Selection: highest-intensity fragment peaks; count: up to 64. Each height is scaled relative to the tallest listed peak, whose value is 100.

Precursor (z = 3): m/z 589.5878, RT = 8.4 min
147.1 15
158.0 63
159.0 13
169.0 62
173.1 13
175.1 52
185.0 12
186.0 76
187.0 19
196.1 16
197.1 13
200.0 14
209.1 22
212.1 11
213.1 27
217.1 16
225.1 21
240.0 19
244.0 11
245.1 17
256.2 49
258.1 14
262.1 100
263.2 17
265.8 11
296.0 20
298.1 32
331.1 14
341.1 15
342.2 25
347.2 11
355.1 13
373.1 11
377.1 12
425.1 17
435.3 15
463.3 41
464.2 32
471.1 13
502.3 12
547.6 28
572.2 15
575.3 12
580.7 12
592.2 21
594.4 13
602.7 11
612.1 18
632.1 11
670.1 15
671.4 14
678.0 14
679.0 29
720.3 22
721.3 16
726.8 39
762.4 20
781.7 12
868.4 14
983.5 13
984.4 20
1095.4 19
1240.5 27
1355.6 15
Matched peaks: 175.1 = y1 +R | 262.1 = y2 +S | 377.1 = y3 +N[Deamidated] | 592.2 = y5 +KS | 721.3 = y6 +E | 868.4 = y7 +F | 983.5 = y8 +D | 1240.5 = y10 +EQ | 1355.6 = y11 +D | 726.8 = y12^2+ +P | 186.0 = b2 +NA | 245.1 = y2-17 | 169.0 = b2-17 | 298.1 = b3-17
Shortlist:
1. NAEPDEQDFEKSN[Deamidated]SR [firm]
PTMs: deamidation on N13; Elemental formula: C71H107N21O32; Monoisotopic mass: 1765.7391 Da; Explained intensity: 35%; Source protein: Elongin-A (ELOA, Q14241); Protein positions: 81-95

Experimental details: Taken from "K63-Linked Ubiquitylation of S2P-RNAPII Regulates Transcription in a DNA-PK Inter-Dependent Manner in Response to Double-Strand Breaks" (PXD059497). The sample was prepared from Homo sapiens. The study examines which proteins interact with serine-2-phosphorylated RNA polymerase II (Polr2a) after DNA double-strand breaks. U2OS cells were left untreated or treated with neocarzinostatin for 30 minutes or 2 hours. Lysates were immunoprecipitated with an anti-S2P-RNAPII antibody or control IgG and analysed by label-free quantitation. The sample: strain: U2OS; material: cell lysate immunoprecipitate; treatment: untreated control; antibody: control IgG; extract: immunoprecipitation, on-bead digestion. The proteins had been digested by trypsin. Fragmentation by HCD; spectra measured on Orbitrap Fusion Lumos. Fragment masses are of low resolution, good to about 0.5 m/z.